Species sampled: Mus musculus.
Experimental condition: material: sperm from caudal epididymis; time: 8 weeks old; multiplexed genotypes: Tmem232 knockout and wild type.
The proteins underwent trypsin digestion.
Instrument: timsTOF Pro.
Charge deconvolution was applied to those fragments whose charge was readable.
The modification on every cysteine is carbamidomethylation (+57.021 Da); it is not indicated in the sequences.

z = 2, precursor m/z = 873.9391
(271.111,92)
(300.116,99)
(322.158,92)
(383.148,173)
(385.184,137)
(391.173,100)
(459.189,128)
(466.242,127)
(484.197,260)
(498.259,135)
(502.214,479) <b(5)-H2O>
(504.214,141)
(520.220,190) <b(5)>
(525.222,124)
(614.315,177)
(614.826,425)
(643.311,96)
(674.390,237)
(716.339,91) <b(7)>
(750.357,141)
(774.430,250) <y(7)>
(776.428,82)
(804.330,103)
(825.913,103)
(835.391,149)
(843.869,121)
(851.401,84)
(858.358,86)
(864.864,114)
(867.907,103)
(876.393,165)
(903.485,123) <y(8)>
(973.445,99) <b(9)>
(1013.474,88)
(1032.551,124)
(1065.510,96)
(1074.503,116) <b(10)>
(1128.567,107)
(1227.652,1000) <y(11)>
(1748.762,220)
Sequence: TTTSEPVQETPSQITK
Estimated confidence: fairly confident
Other candidates: nothing close
Modifications: none
Monoisotopic mass: 1745.8683 Da
Explained intensity: 35%
Bond coverage: 5 of 15
Taxon: Mus musculus
Precursor neutral mass: 1745.864 Da
Order not fixed by the main ion series: T1-E5, P6-V7, P11-K16